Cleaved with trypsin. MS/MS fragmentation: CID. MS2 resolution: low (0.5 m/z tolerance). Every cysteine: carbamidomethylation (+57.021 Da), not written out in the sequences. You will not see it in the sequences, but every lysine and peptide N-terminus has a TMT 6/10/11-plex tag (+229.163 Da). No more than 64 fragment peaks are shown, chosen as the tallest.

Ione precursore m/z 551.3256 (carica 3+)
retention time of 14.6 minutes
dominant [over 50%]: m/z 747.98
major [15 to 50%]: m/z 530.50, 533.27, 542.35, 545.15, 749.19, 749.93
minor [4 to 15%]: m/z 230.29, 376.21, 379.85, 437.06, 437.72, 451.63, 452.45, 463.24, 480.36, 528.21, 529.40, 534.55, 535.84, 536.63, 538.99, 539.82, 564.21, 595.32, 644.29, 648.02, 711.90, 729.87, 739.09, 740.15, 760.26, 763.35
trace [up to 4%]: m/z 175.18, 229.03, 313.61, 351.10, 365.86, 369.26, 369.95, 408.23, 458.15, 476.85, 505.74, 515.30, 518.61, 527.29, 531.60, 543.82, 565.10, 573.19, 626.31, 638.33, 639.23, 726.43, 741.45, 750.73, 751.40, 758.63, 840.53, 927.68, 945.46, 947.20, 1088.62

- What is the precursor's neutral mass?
  The neutral mass is 1650.955 Da, from (m/z − 1.00728) × 3.

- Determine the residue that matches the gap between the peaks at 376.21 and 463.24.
  The spacing comes out at 87.03. That corresponds to serine (S), residue mass 87.03.

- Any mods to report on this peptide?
  No reportable modification.

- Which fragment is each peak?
  376.21  y1
463.24  y2
564.21  y3
533.27  y10(2+)
644.29  b2
408.23  b5(2+)
451.63  b6(2+)
480.36  b7(2+)
1088.62  b8
595.32  b9(2+)
626.31  b2-H2O
535.84  b8-H2O(2+)
565.10  y3 M+1

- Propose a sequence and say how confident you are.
  KGGGGSGETSK
Confidence: 99%
Runners-up: -

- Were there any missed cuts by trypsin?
  Total missed: 1 (after K1).

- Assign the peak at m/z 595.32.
  The ion b9(2+) gives the peak at m/z 595.32; it corresponds to the first 9 residues (KGGGGSGET), charge 2+.

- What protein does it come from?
  Formin-2 (Fmn2, Q9JL04, Mus musculus), residues 49 to 59.